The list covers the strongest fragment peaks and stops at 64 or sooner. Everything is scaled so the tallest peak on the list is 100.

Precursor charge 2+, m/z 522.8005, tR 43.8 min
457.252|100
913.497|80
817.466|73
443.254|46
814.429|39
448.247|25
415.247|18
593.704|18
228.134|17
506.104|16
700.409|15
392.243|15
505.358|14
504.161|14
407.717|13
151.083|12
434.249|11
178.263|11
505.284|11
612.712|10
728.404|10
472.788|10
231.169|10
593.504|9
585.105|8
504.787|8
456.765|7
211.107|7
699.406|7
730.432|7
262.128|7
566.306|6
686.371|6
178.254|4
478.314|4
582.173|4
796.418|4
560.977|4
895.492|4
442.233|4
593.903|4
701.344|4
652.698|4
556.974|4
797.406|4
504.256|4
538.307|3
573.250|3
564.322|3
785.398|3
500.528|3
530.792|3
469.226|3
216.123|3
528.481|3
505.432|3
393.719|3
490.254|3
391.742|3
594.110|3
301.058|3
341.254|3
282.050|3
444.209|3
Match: VQSEEKLVI - very high, 99%
Formula: C46H81N11O16
Calculated monoisotopic mass: 1043.5863 Da
Mass error: +0.2 ppm
Cleavages seen: 7 of 8
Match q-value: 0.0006
Protein: Exocyst complex component 4 (EXOC4, Q96A65)
Residues: 627-635
Protein's organism: Homo sapiens
Neutral mass: 1043.586 Da
Order not fixed by the main ion series: V1-Q2
Annotated peaks:
231.169,y2
730.432,y6
817.466,y7
228.134,b2
444.209,b4
573.250,b5
701.344,b6
814.429,b7
407.717,b7^2
913.497,b8
457.252,b8^2
211.107,b2-NH3
796.418,b7-H2O
797.406,b7-NH3
895.492,b8-H2O
448.247,b8-H2O^2
341.254,int KLV

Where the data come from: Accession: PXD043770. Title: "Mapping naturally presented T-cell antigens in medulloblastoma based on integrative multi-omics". The sample under study is from Homo sapiens. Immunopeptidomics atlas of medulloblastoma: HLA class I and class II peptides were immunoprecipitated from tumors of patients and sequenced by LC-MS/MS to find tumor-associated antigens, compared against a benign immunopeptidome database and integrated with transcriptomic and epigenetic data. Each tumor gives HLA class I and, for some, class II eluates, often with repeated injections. Take into account that no protease digestion was applied to these peptides. These are CID spectra acquired on Orbitrap Fusion Lumos.